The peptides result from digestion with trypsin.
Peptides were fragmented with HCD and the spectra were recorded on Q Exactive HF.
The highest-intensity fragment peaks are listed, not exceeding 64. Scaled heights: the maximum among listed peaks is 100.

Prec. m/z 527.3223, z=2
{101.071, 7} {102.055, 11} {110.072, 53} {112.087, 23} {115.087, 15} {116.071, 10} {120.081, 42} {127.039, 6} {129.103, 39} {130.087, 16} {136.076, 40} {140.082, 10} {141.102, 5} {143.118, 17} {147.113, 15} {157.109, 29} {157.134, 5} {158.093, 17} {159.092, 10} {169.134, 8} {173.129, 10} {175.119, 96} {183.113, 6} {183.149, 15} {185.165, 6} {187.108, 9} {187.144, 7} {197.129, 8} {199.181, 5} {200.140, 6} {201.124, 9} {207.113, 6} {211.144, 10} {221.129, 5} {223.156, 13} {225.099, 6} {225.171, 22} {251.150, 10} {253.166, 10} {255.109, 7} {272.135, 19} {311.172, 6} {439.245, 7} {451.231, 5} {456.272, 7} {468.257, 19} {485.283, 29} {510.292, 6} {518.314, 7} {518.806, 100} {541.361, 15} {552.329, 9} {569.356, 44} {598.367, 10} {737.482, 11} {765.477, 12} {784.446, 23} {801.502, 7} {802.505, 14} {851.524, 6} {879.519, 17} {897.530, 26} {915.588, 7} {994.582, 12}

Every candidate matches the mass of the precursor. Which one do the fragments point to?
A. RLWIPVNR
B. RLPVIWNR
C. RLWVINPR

Answer: A
Per candidate, the matched b and y ions number 9 for A, 5 for B and 6 for C.

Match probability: 0.99
Peak annotations: 175.119 y1, 485.283 y4, 598.367 y5, 784.446 y6, 897.530 y7, 456.272 b3, 569.356 b4, 765.477 b6, 879.519 b7, 157.109 y1-H2O, 158.093 y1-NH3, 272.135 y2-NH3, 468.257 y4-NH3, 253.166 b2-NH3, 439.245 b3-NH3, 552.329 b4-NH3, 541.361 a4, 737.482 a6, 851.524 a7, 518.314 p-H2O^2, 518.806 p-NH3^2, 169.134 PV-CO internal, 183.149 IP-CO internal, 197.129 PV internal, 211.144 IP internal, 311.172 PVN internal, 112.087 R-NH3 immonium, 159.092 W immonium